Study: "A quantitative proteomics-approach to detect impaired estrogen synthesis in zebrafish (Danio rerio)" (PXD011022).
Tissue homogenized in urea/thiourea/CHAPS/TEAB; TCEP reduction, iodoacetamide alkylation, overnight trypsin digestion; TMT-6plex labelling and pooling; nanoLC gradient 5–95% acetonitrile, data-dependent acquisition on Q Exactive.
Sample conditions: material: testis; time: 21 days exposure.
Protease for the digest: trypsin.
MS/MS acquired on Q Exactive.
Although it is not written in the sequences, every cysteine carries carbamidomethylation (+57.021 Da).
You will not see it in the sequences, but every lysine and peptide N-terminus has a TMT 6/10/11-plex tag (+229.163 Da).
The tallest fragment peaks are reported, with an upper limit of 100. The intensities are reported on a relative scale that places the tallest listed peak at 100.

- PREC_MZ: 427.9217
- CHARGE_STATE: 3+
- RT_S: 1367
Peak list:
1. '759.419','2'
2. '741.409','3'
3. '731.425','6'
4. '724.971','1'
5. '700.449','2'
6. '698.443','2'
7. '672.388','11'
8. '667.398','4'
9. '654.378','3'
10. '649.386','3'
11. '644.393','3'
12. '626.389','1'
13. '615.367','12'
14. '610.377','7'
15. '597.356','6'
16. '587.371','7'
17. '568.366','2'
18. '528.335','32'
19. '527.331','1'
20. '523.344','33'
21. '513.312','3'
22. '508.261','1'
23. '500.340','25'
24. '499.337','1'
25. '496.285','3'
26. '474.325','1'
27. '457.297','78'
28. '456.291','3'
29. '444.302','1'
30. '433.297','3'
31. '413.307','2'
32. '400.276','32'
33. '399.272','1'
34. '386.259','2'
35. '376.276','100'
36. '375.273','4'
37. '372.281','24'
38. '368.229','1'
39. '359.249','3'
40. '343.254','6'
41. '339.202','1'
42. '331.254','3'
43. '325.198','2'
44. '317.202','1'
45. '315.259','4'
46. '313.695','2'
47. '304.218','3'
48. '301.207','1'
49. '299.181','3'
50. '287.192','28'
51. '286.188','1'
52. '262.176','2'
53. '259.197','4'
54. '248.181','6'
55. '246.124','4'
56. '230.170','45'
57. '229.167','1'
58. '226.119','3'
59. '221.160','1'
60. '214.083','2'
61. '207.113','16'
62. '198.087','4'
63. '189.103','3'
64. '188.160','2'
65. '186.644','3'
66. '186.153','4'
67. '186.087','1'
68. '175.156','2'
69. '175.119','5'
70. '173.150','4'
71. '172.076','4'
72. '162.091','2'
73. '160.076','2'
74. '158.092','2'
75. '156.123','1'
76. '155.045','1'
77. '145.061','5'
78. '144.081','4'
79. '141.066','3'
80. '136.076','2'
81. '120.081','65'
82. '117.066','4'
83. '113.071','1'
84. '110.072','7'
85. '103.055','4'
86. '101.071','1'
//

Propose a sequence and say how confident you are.
GIGASGSFK
Probability: 99%

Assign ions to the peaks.
m/z 117.07: int SG-CO
m/z 120.08: imm. F
m/z 145.06: int SG
m/z 230.17: whole tag
m/z 259.20: a1+
m/z 262.18: y2++
m/z 287.19: b1+
m/z 325.20: y4-H2O++
m/z 359.25: y1-NH3+
m/z 372.28: a2+
m/z 376.28: y1+
m/z 400.28: b2+
m/z 457.30: b3+
m/z 500.34: a4+
m/z 523.34: y2+
m/z 528.34: b4+
m/z 587.37: a5+
m/z 597.36: b5-H2O+
m/z 610.38: y3+
m/z 615.37: b5+
m/z 644.39: a6+
m/z 649.39: y4-H2O+
m/z 654.38: b6-H2O+
m/z 667.40: y4+
m/z 672.39: b6+
m/z 731.43: a7+
m/z 741.41: b7-H2O+
m/z 759.42: b7+